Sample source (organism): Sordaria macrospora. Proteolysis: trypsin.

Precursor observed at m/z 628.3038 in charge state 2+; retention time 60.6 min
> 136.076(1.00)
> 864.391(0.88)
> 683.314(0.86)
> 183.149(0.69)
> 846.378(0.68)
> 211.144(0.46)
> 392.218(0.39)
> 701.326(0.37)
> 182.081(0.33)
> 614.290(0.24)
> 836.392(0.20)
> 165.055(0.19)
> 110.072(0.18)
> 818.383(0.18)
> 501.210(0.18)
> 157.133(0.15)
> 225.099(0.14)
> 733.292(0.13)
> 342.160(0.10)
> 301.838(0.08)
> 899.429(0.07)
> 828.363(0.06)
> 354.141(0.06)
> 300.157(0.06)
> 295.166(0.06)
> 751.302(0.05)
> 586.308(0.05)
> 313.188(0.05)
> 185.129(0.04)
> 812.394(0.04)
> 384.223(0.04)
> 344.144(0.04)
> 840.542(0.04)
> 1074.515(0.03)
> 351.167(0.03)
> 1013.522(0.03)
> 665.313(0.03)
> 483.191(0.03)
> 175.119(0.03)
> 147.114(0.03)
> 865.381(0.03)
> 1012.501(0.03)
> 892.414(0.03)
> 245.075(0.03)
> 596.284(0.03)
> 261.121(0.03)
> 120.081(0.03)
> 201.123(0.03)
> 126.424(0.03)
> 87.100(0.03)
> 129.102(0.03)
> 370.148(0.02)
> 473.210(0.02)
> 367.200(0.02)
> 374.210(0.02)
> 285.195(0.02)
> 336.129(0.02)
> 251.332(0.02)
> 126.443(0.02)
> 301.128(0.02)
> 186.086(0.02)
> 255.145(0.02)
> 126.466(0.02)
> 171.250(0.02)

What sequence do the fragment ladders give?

The precursor at m/z 628.3038 with charge 2+ has a neutral mass of 1254.593 Da.

y-ion series, C-terminus onward, starting at 19.018 (water plus a proton):
y1 182.081: +163.063 = Y
y2 295.166: +113.085 = L/I
y3 392.218: +97.052 = P
How far from the last y ion to MH+? 863.38 = a gap of unknown composition

b ladder as read from the N-terminus, with a proton (1.007) as the base:
b2 225.099: +224.092 = maybe H + S; order not shown
b3 354.141: +129.042 = E
b4 501.210: +147.069 = F
b5 614.290: +113.080 = L/I
b6 701.326: +87.036 = S
b7 864.391: +163.065 = Y
Difference between MH+ less water and the last b ion: 373.20 = a gap of unknown composition

Putting the steps together: [224.092 Da]EFLSYPLY. This is not a full sequence. I and L are not distinguished.

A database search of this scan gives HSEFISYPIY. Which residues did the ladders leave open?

224.092 = HS (calculated 224.091)
The peptide's calculated mass is 1254.592 Da.

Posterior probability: 99%
Peak assignments: {"imm. H": 110.072, "imm. F": 120.081, "imm. Y": 136.076, "y1": 182.081, "int. PI-CO": 183.149, "int. IS": 201.123, "int. PI": 211.144, "b2": 225.099, "int. YP": 261.121, "y2": 295.166, "b3-H2O": 336.129, "b6-H2O++": 342.160, "b6++": 351.167, "b3": 354.141, "y3-H2O": 374.210, "y3": 392.218, "b4": 501.210, "b5-H2O": 596.284, "b5": 614.290, "b6-H2O": 683.314, "b6": 701.326, "a7": 836.392, "b7-H2O": 846.378, "b7": 864.391}